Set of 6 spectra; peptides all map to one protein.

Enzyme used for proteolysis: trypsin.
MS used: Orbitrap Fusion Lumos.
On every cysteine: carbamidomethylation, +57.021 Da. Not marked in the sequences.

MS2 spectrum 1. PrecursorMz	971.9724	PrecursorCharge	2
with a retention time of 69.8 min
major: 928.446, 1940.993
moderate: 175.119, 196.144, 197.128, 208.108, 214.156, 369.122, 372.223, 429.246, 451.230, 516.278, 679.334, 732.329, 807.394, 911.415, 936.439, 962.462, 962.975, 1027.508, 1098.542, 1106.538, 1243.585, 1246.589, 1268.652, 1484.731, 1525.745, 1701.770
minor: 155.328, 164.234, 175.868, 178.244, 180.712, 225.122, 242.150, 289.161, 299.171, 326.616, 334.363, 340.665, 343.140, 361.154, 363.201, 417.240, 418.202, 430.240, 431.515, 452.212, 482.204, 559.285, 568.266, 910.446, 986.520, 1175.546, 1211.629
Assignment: QIGCTDGLAVPVANEENR (prob. 0.99)
Marked peaks: 175.119 [y1] | 197.128 [VP internal] | 214.156 [a2] | 225.122 [b2-NH3] | 242.150 [b2] | 289.161 [y2] | 299.171 [b3] | 418.202 [y3] | 732.329 [y6] | 910.446 [y8-H2O] | 911.415 [y8-NH3] | 928.446 [y8] | 962.975 [precursor-H2O++] | 1027.508 [y9] | 1098.542 [y10] | 1211.629 [b12] | 1268.652 [y12] | 1484.731 [y14] | 1525.745 [b15] | 1701.770 [y16]

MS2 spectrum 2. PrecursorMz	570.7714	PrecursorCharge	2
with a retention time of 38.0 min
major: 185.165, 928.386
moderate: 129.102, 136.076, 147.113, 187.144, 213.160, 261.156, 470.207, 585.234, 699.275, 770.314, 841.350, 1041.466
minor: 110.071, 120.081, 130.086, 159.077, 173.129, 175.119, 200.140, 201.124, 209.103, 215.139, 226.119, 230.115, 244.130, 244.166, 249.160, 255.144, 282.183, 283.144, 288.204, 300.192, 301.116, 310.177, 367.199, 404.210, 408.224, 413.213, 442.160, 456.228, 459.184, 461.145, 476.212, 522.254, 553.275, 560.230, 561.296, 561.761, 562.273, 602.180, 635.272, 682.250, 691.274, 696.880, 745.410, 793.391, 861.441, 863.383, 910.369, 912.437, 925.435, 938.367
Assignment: VISAANDCYK (prob. 0.99)
Marked peaks: 129.102 [y1-H2O] | 130.086 [y1-NH3] | 136.076 [imm(Y)] | 147.113 [y1] | 159.077 [SA internal] | 173.129 [IS-CO internal] | 185.165 [a2] | 201.124 [IS internal] | 213.160 [b2] | 230.115 [SAA internal] | 282.183 [b3-H2O] | 300.192 [b3] | 301.116 [AND internal] | 310.177 [y2] | 461.145 [ANDC internal] | 470.207 [y3] | 561.761 [precursor-H2O++] | 585.234 [y4] | 682.250 [y5-NH3] | 699.275 [y5] | 770.314 [y6] | 841.350 [y7] | 910.369 [y8-H2O] | 928.386 [y8] | 1041.466 [y9]

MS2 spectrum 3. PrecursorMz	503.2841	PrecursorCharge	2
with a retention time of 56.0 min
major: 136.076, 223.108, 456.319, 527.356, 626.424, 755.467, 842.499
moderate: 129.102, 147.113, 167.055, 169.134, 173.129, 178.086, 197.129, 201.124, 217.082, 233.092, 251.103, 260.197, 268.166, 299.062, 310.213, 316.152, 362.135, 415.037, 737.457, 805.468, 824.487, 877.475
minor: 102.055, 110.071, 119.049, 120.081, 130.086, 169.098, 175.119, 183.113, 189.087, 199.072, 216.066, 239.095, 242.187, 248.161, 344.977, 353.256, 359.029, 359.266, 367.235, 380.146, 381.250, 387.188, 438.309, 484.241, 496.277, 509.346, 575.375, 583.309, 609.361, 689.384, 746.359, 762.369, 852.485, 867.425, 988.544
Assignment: YSEVAPVLK (prob. 0.99)
Marked peaks: 102.055 [imm(E)] | 129.102 [y1-H2O] | 130.086 [y1-NH3] | 136.076 [imm(Y)] | 147.113 [y1] | 169.098 [AP internal] | 169.134 [PV-CO internal] | 189.087 [SE-CO internal] | 197.129 [PV internal] | 199.072 [SE-H2O internal] | 217.082 [SE internal] | 223.108 [a2] | 233.092 [b2-H2O] | 242.187 [y2-H2O] | 251.103 [b2] | 260.197 [y2] | 268.166 [VAP internal] | 310.213 [PVL internal] | 316.152 [SEV internal] | 359.266 [y3] | 362.135 [b3-H2O] | 367.235 [VAPV internal] | 380.146 [b3] | 381.250 [APVL internal] | 387.188 [SEVA internal] | 438.309 [y4-H2O] | 456.319 [y4] | 527.356 [y5] | 626.424 [y6] | 737.457 [y7-H2O] | 755.467 [y7] | 824.487 [y8-H2O] | 842.499 [y8]

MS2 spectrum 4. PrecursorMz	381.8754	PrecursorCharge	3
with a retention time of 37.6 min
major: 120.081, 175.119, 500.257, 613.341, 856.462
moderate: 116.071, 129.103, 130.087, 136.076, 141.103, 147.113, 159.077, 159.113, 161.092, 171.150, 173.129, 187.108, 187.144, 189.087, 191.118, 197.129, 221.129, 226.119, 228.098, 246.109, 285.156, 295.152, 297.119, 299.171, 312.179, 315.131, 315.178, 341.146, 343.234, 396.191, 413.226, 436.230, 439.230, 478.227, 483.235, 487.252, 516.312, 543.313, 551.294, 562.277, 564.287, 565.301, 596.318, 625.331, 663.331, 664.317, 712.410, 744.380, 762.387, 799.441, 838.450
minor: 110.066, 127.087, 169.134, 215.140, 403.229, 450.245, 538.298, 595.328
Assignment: VSTGSVLSTHR (prob. 0.99)
Marked peaks: 159.077 [TG internal] | 159.113 [a2] | 161.092 [ST-CO internal] | 175.119 [y1] | 187.108 [b2] | 189.087 [ST internal] | 228.098 [STG-H2O internal] | 246.109 [STG internal] | 295.152 [y2-NH3] | 312.179 [y2] | 413.226 [y3] | 439.230 [LSTH internal] | 483.235 [y4-NH3] | 500.257 [y4] | 595.328 [y5-H2O] | 596.318 [y5-NH3] | 613.341 [y5] | 712.410 [y6] | 799.441 [y7] | 838.450 [y8-H2O] | 856.462 [y8]

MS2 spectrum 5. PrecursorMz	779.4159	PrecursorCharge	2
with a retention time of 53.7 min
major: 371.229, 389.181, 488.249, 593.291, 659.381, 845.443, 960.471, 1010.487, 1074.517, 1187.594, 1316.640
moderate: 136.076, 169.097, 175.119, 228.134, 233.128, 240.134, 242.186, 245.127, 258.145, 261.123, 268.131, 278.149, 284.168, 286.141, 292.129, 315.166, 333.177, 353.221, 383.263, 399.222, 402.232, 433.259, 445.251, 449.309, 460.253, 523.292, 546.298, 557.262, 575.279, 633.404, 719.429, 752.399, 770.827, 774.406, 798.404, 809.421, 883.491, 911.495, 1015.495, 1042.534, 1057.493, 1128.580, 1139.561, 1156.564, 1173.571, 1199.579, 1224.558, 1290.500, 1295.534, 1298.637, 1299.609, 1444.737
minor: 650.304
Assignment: LKELNDADLTAAQR (prob. 0.99)
Marked peaks: 175.119 [y1] | 228.134 [LN internal] | 240.134 [KE-H2O internal] | 242.186 [b2] | 258.145 [KE internal] | 353.221 [b3-H2O] | 371.229 [b3] | 445.251 [y4] | 546.298 [y5] | 650.304 [y12-NH3++] | 659.381 [y6] | 774.406 [y7] | 845.443 [y8] | 960.471 [y9] | 1057.493 [y10-NH3] | 1074.517 [y10] | 1187.594 [y11] | 1298.637 [y12-H2O] | 1299.609 [y12-NH3] | 1316.640 [y12] | 1444.737 [y13]

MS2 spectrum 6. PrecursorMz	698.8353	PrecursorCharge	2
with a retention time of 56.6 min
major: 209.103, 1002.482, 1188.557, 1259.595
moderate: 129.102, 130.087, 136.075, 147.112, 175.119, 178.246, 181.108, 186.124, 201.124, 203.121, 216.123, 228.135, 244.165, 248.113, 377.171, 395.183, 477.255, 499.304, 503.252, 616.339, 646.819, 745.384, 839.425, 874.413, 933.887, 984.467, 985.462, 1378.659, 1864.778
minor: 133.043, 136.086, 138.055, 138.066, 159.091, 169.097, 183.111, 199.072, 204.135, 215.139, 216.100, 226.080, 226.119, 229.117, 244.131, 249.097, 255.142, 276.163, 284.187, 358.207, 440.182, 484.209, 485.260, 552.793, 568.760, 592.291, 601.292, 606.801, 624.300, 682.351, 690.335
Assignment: HAWQEELAAGER (prob. 0.99)
Marked peaks: 159.091 [imm(W)] | 175.119 [y1] | 181.108 [a2] | 209.103 [b2] | 377.171 [b3-H2O] | 395.183 [b3] | 503.252 [y5] | 616.339 [y6] | 745.384 [y7] | 874.413 [y8] | 984.467 [y9-H2O] | 985.462 [y9-NH3] | 1002.482 [y9] | 1188.557 [y10] | 1259.595 [y11]

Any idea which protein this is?
Coiled-coil domain-containing protein 39 (g.26357, A0A1B6ELZ2, Cuerna arida).

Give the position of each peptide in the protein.
QIGCTDGLAVPVANEENR (11-28), HAWQEELAAGER (147-158), LKELNDADLTAAQR (363-376), VISAANDCYK (704-713), YSEVAPVLK (853-861), VSTGSVLSTHR (880-890).

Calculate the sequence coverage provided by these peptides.
Sequence coverage is 8% (74 of 943 residues).